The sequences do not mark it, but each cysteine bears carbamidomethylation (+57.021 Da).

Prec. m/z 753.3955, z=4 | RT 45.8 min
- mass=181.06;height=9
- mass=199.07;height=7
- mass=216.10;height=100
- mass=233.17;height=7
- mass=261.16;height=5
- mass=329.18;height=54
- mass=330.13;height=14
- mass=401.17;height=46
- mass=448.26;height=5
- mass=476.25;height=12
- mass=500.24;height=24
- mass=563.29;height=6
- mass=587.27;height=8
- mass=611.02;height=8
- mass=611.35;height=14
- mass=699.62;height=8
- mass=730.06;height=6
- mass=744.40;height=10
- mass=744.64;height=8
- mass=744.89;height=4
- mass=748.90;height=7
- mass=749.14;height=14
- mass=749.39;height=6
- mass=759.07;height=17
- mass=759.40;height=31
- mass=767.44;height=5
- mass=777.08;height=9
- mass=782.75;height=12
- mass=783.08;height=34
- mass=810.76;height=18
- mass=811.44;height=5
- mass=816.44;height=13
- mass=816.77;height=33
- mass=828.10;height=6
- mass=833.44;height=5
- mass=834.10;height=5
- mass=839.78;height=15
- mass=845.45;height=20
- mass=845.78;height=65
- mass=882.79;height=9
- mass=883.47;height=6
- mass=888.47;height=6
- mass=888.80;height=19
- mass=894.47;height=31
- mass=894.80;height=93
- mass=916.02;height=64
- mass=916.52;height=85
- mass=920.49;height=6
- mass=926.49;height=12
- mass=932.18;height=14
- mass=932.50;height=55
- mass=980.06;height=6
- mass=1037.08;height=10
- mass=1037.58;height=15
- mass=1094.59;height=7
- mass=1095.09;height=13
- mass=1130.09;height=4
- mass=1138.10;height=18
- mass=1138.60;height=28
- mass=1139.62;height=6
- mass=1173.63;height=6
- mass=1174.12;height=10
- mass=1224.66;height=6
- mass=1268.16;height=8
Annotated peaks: 767.44 [y13++], 916.02 [y16++], 611.02 [y16+++], 980.06 [y17++], 1037.08 [y18++], 1094.59 [y19++], 730.06 [y19+++], 1138.10 [y20++], 759.07 [y20+++], 1173.63 [y21++], 782.75 [y21+++], 816.44 [y22+++], 845.45 [y23+++], 894.47 [y24+++], 932.18 [y25+++], 216.10 [b2], 329.18 [b3], 476.25 [b4], 563.29 [b5], 199.07 [b2-NH3], 448.26 [a4], 748.90 [prec-NH3++++], 611.35 [y16+++ isotope], 759.40 [y20+++ isotope], 783.08 [y21+++ isotope], 816.77 [y22+++ isotope], 845.78 [y23+++ isotope], 894.80 [y24+++ isotope], 916.52 [y16++ isotope], 1037.58 [y18++ isotope], 1095.09 [y19++ isotope], 1138.60 [y20++ isotope], 1174.12 [y21++ isotope]
Suggested sequence: SQIFSTASDNQPTVTIKVYEGERPLTK picked at isotope +1 0.55; else SQIFSTASDN[Deamidated]QPTVTIKVYEGERPLTK 0.30
Deamidation and a 13C precursor both add about 1 Da.
Protein match: Endoplasmic reticulum chaperone BiP (HSPA5, P11021); Observed mass: 3009.553 Da (M+1 peak)

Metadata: Sampled organism(s): Homo sapiens. Protease: trypsin. Fragmentation: HCD.